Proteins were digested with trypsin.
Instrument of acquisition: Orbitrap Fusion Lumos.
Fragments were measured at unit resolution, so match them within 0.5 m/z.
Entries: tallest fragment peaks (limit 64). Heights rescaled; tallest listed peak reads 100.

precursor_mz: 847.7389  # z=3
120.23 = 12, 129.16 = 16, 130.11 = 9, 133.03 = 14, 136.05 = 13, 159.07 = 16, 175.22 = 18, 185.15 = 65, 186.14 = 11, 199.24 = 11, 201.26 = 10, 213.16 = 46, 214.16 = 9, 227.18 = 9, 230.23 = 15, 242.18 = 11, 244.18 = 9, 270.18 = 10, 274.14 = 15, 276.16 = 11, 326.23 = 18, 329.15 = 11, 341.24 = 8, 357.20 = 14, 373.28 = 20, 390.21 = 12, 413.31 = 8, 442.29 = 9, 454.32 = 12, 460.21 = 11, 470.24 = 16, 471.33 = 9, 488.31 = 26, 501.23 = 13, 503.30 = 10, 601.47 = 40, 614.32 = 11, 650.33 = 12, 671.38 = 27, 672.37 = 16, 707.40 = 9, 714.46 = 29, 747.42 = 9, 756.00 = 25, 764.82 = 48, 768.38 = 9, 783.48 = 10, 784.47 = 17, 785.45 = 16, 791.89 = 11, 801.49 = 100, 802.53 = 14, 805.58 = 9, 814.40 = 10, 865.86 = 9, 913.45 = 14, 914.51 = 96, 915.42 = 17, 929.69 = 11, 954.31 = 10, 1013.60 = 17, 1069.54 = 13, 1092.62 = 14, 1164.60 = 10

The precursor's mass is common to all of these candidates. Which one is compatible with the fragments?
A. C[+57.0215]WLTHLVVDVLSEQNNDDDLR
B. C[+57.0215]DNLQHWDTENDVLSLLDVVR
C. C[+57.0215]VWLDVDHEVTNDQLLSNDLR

Answer: B (C[+57.0215]DNLQHWDTENDVLSLLDVVR).

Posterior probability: 0.99
Interpreted peaks:
  133.03 a1
  159.07 W immonium
  175.22 y1
  274.14 y2
  276.16 b2
  373.28 y3
  390.21 b3
  470.24 y4-H2O
  488.31 y4
  503.30 b4
  601.47 y5
  650.33 b10 2+
  707.40 b11 2+
  714.46 y6
  764.82 b12 2+
  768.38 b6
  783.48 y7-H2O
  784.47 y7-NH3
  801.49 y7
  802.53 y7 iso1
  814.40 b13 2+
  914.51 y8 or b15 2+
  954.31 b7
  1013.60 y9
  1069.54 b8